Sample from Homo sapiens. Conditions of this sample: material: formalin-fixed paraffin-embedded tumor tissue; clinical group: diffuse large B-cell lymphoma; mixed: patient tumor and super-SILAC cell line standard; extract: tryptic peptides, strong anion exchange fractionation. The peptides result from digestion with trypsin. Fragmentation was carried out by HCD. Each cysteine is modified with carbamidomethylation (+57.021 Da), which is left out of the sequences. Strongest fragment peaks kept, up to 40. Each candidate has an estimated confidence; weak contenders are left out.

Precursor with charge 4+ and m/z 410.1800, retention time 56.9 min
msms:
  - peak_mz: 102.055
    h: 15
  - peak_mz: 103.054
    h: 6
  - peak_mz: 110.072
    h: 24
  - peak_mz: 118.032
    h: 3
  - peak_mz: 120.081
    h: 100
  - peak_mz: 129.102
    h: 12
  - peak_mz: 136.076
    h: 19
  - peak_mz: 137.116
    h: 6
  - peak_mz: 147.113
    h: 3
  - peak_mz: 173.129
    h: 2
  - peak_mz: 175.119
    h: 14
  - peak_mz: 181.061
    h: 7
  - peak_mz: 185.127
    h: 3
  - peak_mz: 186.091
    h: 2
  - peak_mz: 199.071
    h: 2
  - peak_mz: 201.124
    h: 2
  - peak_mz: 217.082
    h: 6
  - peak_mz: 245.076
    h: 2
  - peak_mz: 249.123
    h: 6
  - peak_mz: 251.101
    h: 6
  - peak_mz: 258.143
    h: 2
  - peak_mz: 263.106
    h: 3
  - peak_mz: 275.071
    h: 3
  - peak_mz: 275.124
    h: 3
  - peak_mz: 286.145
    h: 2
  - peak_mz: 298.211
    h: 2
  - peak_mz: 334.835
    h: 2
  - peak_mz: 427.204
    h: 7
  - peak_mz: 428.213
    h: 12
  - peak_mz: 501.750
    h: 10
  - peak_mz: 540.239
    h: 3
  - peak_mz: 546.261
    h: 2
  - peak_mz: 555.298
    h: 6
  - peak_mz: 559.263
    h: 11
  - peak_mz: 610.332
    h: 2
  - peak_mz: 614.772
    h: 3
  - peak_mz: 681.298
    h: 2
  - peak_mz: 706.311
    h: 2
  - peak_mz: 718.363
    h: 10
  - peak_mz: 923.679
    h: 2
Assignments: [(175.119, "y1 +R"), (427.204, "y3 +HD"), (555.298, "y4 +K"), (718.363, "y5 +Y"), (428.213, "y6++ +H"), (501.750, "y7++ +F"), (334.835, "y7+++"), (559.263, "y8++ +N(+0.98)"), (681.298, "y10++ +DE"), (249.123, "a2"), (217.082, "internal-ED-CO"), (245.076, "internal-ED"), (102.055, "imm E"), (110.072, "imm H"), (120.081, "imm F"), (136.076, "imm Y")]
Ranked matches:
* FEDEN(+0.98)FHYKHDR (99%)
Formula: C73H96N20O24; Theoretical neutral mass: 1636.6906 Da; Mass error: +0.2 ppm; Share of listed intensity explained: 75%; Protein match: Peptidyl-prolyl cis-trans isomerase D (PPID, Q08752); Protein's organism: Homo sapiens; Measured neutral mass: 1636.691 Da; Stretches of unproven order: F1-E2, D3-E4, H10-D11